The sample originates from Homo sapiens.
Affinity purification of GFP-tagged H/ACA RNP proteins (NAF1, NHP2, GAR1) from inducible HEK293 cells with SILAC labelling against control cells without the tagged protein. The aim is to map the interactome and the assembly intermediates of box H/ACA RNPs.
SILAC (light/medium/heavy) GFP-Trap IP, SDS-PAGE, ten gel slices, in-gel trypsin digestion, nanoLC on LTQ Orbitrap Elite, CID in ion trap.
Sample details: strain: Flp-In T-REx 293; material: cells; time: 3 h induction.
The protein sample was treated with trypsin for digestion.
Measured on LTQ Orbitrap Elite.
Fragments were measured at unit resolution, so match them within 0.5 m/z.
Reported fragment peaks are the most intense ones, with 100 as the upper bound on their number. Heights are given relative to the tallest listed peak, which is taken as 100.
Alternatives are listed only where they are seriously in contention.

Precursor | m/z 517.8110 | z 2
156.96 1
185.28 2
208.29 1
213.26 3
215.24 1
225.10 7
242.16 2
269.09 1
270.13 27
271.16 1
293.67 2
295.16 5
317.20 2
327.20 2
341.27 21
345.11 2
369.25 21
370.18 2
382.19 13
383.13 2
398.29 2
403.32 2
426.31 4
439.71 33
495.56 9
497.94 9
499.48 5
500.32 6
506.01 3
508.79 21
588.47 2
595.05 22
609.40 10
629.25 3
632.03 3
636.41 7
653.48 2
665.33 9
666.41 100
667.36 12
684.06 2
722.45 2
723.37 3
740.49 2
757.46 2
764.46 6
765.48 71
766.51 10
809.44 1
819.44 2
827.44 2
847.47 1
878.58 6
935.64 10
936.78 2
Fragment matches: 295.16 y3 | 382.19 y4 | 609.40 y6 | 666.41 y7 | 765.48 y8 | 878.58 y9 | 439.71 y9++ | 935.64 y10 | 270.13 b3 | 369.25 b4 | 426.31 b5 | 653.48 b7 | 740.49 b8 | 636.41 b7-NH3 | 722.45 b8-H2O | 723.37 b8-NH3 | 809.44 b9-H2O | 341.27 a4 | 398.29 a5 | 508.79 precursor-H2O++ | 370.18 b4 isotope | 383.13 y4 isotope | 667.36 y7 isotope | 766.51 y8 isotope | 936.78 y10 isotope
Suggested sequence: VGIVGNLSSGK[Label:2H(4)] [confident]
Modified residues: a SILAC label on K11 | Calculated monoisotopic mass: 1033.6070 Da | Error: +0.5 ppm | Bonds covered: 7 of 10 | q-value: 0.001 | Organism: Homo sapiens | Residues the ladder does not order: N6-L7, S9-K11